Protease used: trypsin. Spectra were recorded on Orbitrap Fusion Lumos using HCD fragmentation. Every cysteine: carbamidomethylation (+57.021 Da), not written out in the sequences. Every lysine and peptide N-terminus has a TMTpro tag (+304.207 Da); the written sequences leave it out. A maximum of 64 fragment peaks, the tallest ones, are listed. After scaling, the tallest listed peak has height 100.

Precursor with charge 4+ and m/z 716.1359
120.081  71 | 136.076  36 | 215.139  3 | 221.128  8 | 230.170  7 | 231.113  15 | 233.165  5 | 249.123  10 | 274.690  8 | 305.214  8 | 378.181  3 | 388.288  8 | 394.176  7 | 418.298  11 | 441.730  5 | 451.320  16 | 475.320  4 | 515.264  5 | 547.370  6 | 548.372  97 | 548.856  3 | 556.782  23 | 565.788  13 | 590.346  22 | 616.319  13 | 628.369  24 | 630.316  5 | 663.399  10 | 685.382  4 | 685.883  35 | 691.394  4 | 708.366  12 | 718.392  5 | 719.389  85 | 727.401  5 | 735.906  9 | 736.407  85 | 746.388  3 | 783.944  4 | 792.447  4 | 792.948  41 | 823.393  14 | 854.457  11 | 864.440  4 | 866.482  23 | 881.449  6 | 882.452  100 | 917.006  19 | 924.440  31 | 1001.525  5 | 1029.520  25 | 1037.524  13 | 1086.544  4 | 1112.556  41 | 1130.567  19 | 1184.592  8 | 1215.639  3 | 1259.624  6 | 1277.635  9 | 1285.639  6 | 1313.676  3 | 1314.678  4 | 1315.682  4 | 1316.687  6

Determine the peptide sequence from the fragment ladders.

From precursor m/z 716.1359 and charge 4+, the neutral mass comes to 2860.514 Da.

y series, read from the C-terminus, beginning at water plus a proton (19.018):
y1 451.320: +432.302 = K(+304.21)
y2 548.372: +97.052 = P
y3 663.399: +115.027 = D
Delta mass, final y ion to intact peptide (MH+): 2198.12 = a gap, left open

b series, read from the N-terminus, starting from a proton (1.007):
b1 418.298: +417.291 = L/I with the terminal +304.21
b2 475.320: +57.022 = G
b3 590.346: +115.026 = D
b4 719.389: +129.043 = E
b5 882.452: +163.063 = Y
b6 1029.520: +147.068 = F
b7 1130.567: +101.047 = T
b8 1277.635: +147.068 = F

Across the two ladders, b 1277.635 to the complement of y 663.399: 921.50 = a gap, left open

Putting the steps together: LGDEYFTF{921.50}DPK. This is not a full sequence. L is written for L/I.

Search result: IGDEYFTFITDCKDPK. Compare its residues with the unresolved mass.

921.50: ITDC[Carbamidomethyl]K[TMTpro], 921.491 by calculation
The peptide's calculated mass is 2860.514 Da.

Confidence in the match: 99%
Peak annotations:
  120.081 imm(F)
  136.076 imm(Y)
  215.139 int IT
  221.128 int FT-CO
  231.113 int FT-H2O
  249.123 int FT
  274.690 y2^2
  305.214 tag ion
  418.298 b1
  451.320 y1
  475.320 b2
  548.372 y2
  590.346 b3
  628.369 y5^2
  663.399 y3
  685.883 y6^2
  691.394 a4
  708.366 int DCK
  719.389 b4
  727.401 y7-H2O^2
  736.407 y7^2
  783.944 y8-H2O^2
  792.948 y8^2
  823.393 int DCKD
  854.457 a5
  864.440 b5-H2O
  866.482 y9^2
  882.452 b5
  917.006 y10^2
  1001.525 a6
  1029.520 b6
  1112.556 b7-H2O
  1130.567 b7
  1259.624 b8-H2O
  1277.635 b8